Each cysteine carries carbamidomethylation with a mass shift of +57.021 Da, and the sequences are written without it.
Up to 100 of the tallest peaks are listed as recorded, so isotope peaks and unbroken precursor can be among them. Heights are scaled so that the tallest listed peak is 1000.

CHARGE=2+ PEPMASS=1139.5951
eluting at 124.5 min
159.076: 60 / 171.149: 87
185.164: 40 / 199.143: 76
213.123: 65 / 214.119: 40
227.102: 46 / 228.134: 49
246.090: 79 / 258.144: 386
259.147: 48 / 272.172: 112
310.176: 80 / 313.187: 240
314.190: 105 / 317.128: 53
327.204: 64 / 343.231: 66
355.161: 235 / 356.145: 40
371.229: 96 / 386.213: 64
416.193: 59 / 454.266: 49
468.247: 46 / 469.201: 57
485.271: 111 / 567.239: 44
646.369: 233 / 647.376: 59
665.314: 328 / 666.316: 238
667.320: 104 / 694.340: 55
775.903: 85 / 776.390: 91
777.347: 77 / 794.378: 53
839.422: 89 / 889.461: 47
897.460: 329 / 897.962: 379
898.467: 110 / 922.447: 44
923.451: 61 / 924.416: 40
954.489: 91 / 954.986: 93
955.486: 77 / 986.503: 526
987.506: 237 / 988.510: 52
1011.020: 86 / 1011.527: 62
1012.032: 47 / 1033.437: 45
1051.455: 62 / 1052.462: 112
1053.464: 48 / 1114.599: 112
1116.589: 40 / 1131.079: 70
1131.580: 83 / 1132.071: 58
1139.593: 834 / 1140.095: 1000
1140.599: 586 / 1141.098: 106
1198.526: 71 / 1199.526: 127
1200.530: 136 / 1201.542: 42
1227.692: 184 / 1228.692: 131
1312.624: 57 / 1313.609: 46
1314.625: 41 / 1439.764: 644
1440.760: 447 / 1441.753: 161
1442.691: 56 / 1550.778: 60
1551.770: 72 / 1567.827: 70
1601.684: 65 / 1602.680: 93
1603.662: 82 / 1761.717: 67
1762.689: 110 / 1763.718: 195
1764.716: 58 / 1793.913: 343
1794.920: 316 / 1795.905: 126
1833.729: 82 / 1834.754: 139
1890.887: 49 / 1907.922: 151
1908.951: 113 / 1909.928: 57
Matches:
1) SAVINPEQPDLKPQDFINPR, probability 99%
PTMs: none; Formula: C101H160N28O32; Monoisotopic mass: 2277.1753 Da; Precursor mass error: +0.1 ppm; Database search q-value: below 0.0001; From protein: DNA-directed RNA polymerase subunit beta (rpoB, O67762); Neutral mass: 2277.176 Da
Interpreted peaks: b2 at 159.076, internal PE at 227.102, internal IN at 228.134, b3 at 258.144, b3 isotope at 259.147, y2 at 272.172, internal VIN at 327.204, a4 at 343.231, internal PEQ at 355.161, b4 at 371.229, y3 at 386.213, internal PDLK at 454.266, b5-NH3 at 468.247, internal NPEQ at 469.201, b5 at 485.271, internal PEQPD at 567.239, y5 at 646.369, y5 isotope at 647.376, b7-NH3 at 694.340, y13-NH3^2 at 775.903, b8 at 839.422, y7 at 889.461, y15^2 at 897.460, y15^2 isotope at 897.962, y15^2 2nd isotope at 898.467, y16^2 at 954.489, y16^2 isotope at 954.986, y16^2 2nd isotope at 955.486, y8 at 986.503, y8 isotope at 987.506, y8 2nd isotope at 988.510, y17^2 at 1011.020, y17^2 isotope at 1011.527, y17^2 2nd isotope at 1012.032, y9 at 1114.599, precursor-NH3^2 at 1131.079, precursor-NH3^2 isotope at 1131.580, precursor^2 at 1139.593, precursor^2 isotope at 1140.095, precursor^2 2nd isotope at 1140.599, precursor^2 3rd isotope at 1141.098, y10 at 1227.692, y10 isotope at 1228.692, y12 at 1439.764, y12 isotope at 1440.760, y12 2nd isotope at 1441.753, y13-NH3 at 1550.778, y13-NH3 isotope at 1551.770, y13 at 1567.827, y15 at 1793.913, y15 isotope at 1794.920

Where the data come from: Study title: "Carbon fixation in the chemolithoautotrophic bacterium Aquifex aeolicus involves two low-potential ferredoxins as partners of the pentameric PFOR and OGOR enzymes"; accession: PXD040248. Sample source (organism): Aquifex aeolicus. Recorded for this sample: strain: VF5; material: cells; medium: SME mineral medium with thiosulfate under H2/CO2; time: late exponential phase; extract: total protein extract (5% SDS), S-Trap digestion. Enzyme: trypsin. The spectra come from Q Exactive, and fragmentation was by HCD.